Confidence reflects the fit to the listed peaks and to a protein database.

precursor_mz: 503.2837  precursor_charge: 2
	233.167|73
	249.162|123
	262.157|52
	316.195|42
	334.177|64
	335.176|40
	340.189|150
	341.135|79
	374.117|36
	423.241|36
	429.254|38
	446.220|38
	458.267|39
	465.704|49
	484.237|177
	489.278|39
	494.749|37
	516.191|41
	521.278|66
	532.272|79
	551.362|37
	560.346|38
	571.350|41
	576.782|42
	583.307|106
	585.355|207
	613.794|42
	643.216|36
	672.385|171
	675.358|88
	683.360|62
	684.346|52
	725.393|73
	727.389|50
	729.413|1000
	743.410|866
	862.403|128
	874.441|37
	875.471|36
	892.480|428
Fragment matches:
y5 585.355
y6 +S 672.385
y7 +G 729.413
y8 +Y 892.480
b3 +IYG 334.177
a2 249.162
int PIE 340.189
Top hit: IYGSPIEVK (near certain)
Modified residues: none
Molecular formula: C47H76N10O14
Precursor mass error: -1.4 ppm
Share of listed intensity explained: 44%
Bond coverage: 4 of 8
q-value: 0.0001
Source protein: ROK family protein (Amuc_0590, B2UPF0)
Taxon: Akkermansia muciniphila
Measured neutral mass: 1004.553 Da
Residues whose order the peaks leave open: P5-K9

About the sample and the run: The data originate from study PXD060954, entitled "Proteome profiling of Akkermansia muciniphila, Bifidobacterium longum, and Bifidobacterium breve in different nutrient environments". The sample derives from Akkermansia muciniphila ATCC BAA-835. The sample was digested using trypsin. Instrument of acquisition: timsTOF Pro.